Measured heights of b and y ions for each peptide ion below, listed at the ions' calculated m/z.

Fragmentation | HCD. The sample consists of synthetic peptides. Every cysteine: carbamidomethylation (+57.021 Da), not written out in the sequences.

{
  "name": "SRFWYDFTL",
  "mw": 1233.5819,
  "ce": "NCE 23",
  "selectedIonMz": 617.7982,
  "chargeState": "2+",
  "mz": [132.10,233.15,244.14,380.22,391.21,428.19,495.24,501.73,552.25,577.29,658.31,740.35,855.38,1002.45,1103.49],
  "intensity": [27,60,4,5,2,5,2,18,49,14,3,21,47,100,47],
  "label": ["y1+","y2+","b2+","y3+","b3+","b6++","y4+","b7++","b8++","b4+","y5+","b5+","b6+","b7+","b8+"]
}

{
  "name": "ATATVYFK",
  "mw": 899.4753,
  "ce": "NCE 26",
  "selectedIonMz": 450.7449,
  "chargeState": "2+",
  "mz": [147.11,173.09,294.18,345.18,415.23,457.24,556.31,657.36,728.40,829.45],
  "intensity": [5,40,11,1,5,18,14,40,100,14],
  "label": ["y1+","b2+","y2+","b4+","y7++","y3+","y4+","y5+","y6+","y7+"]
}

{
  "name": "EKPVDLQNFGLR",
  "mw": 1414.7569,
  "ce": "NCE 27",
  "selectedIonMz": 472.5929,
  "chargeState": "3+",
  "mz": [175.12,246.65,258.14,285.15,288.20,303.67,345.22,367.70,454.27,462.74,492.29,569.29,579.82,606.34,682.38,734.39,810.44,847.48,924.48,962.51],
  "intensity": [13,5,4,1,7,2,60,2,2,1,44,26,8,100,12,18,4,2,4,6],
  "label": ["y1+","y4++","b2+","b5++","y2+","y5++","y3+","y6++","b4+","b8++","y4+","b5+","y10++","y5+","b6+","y6+","b7+","y7+","b8+","y8+"]
}

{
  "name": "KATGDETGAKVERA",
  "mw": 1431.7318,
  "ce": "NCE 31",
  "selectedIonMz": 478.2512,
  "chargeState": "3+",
  "mz": [200.14,246.16,301.68,337.20,365.71,375.20,416.24,473.24,474.27,480.76,538.27,566.78,594.30,602.28,602.36,617.31,652.83,673.40,730.42,760.35,960.51],
  "intensity": [8,5,7,5,7,11,30,21,31,15,11,34,3,7,15,100,92,7,18,7,3],
  "label": ["b2+","y2+","y5++","y6++","y7++","y3+","y8++","b5+","y4+","y9++","y10++","y11++","b12++","b6+","y5+","y12++","y13++","y6+","y7+","b8+","y9+"]
}

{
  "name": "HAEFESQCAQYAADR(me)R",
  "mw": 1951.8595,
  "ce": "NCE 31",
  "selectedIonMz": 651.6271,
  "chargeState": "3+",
  "mz": [173.12,175.12,209.10,338.15,345.24,485.21,530.71,562.77,614.26,626.80,670.31,734.83,808.37,872.89,908.41,1060.42,1608.64],
  "intensity": [19,3,41,6,8,4,1,1,6,1,14,10,41,93,100,1,1],
  "label": ["y2++","y1+","b2+","b3+","y2+","b4+","b9++","y9++","b5+","y10++","y11++","y12++","y13++","y14++","y15++","b9+","b14+"]
}

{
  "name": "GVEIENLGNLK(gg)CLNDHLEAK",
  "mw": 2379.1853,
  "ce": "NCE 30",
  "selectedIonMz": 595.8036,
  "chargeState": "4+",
  "mz": [147.11,157.10,218.15,286.14,299.17,347.19,399.22,413.71,447.89,460.28,470.25,485.59,523.60,542.61,550.26,580.30,597.34,618.32,661.33,671.33,699.02,712.36,727.87,784.90,813.41,826.41,869.95,926.97,939.49,991.49,1099.52,1341.66],
  "intensity": [7,55,22,20,3,4,2,3,3,6,8,4,3,5,14,10,8,9,10,26,10,8,21,22,100,13,31,34,9,40,20,5],
  "label": ["y1+","b2+","y2+","b3+","y5++","y3+","b4+","y7++","y10+++","y4+","y8++","y11+++","y12+++","y13+++","y9++","y14+++","y5+","y15+++","y16+++","y10++","y17+++","y6+","y11++","y12++","y13++","y7+","y14++","y15++","y8+","y16++","y9+","y10+"]
}

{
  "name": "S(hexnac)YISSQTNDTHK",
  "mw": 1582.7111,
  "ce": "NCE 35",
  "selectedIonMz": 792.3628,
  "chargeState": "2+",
  "mz": [147.11,284.17,385.22,465.72,500.25,509.23,565.78,614.29,715.34,843.40,930.43,1017.46,1130.54],
  "intensity": [3,23,31,3,11,10,8,18,30,13,38,100,33],
  "label": ["y1+","y2+","y3+","y8++","y4+","y9++","y10++","y5+","y6+","y7+","y8+","y9+","y10+"]
}

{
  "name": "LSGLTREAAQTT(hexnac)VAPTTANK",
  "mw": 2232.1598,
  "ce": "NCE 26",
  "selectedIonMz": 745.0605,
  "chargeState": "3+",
  "mz": [201.12,261.16,316.17,332.19,433.24,450.25,514.28,564.80,631.34,702.38,801.45,828.46,899.49,987.01,1027.55,1128.60],
  "intensity": [9,11,11,3,4,4,14,16,91,100,49,5,10,4,14,10],
  "label": ["b2+","y2+","y6++","y3+","y4+","b9++","b10++","b11++","y6+","y7+","y8+","b8+","b9+","b18++","b10+","b11+"]
}